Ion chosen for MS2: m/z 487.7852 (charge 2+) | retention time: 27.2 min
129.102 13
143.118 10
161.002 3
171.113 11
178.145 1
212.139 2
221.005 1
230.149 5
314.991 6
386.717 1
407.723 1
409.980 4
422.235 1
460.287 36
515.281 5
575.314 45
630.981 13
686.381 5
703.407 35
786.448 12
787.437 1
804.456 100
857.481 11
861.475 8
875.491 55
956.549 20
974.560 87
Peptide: VATKDTRAL, probability 0.99
Modifications: none
Calculated mass: 973.5556 Da
Precursor mass error: +0.2 ppm
Bonds covered: 7 of 8
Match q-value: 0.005
Organism: Homo sapiens
Observed mass: 973.556 Da
Stretches of unproven order: T6-R7
Fragment matches:
| m/z | ion |
|---|---|
| 143.12 | a2 |
| 171.11 | b2 |
| 212.14 | TK-18 internal |
| 230.15 | TK internal |
| 386.72 | b7(2+) |
| 422.24 | b8(2+) |
| 460.29 | y4 |
| 515.28 | b5 |
| 575.31 | y5 |
| 686.38 | y6-17 |
| 703.41 | y6 |
| 786.45 | y7-18 |
| 804.46 | y7 |
| 857.48 | y8-18 |
| 875.49 | y8 |
| 974.56 | precursor |

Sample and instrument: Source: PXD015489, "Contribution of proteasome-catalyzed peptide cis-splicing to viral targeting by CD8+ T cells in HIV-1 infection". The analysed material came from Homo sapiens. Sample conditions: strain: CD4.221 HLA-C*03:03 transfectant; material: B cell line cells; treatment: HIV-1 NL4-3 infection; extract: HLA class I-bound peptides (W6/32 immunoprecipitation). The peptides were analyzed without enzymatic digestion. The experiment used Orbitrap Fusion Lumos as its mass spectrometer.